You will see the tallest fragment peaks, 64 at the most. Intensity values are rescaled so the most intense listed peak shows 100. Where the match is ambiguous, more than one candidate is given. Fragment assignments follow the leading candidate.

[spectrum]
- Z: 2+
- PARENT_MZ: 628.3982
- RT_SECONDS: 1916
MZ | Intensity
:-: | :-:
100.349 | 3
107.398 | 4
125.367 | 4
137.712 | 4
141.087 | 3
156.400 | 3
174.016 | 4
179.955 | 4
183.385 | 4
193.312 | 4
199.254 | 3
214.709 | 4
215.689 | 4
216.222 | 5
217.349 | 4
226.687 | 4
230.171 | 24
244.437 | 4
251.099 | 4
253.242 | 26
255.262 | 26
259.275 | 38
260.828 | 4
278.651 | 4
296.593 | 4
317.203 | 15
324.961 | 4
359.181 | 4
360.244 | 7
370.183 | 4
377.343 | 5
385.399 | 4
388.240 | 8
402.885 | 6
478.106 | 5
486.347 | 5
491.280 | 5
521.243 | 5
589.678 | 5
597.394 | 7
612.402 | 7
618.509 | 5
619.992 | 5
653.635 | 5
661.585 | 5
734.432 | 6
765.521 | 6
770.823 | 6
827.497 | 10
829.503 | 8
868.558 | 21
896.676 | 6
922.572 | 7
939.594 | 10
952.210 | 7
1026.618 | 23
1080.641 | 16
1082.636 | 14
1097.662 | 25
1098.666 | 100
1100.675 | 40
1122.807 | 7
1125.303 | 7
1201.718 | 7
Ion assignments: 868.558 y(6), 939.594 y(7) +A, 317.203 b(1) +(tmt)-S, 388.240 b(2) +A, 612.402 y(3)-NH3, 922.572 y(7)-NH3, 360.244 a(2), 230.171 intact tag
Possible sequences:
1. (tmt)-SAPAAK(tmt)PR | favoured
Neutral mass: 1254.782 Da

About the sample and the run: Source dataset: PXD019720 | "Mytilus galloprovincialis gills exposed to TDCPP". The sample originates from Mytilus galloprovincialis. Sample conditions: run type: fraction series; material: gills; mixed conditions: control, solvent control (acetone) and TDCPP 10 µg/L at 7 and 28 days; extract: high pH reversed-phase peptide fraction; fraction: fraction 7. Peptides were generated by digestion with trypsin. Source instrument: LTQ Orbitrap Elite.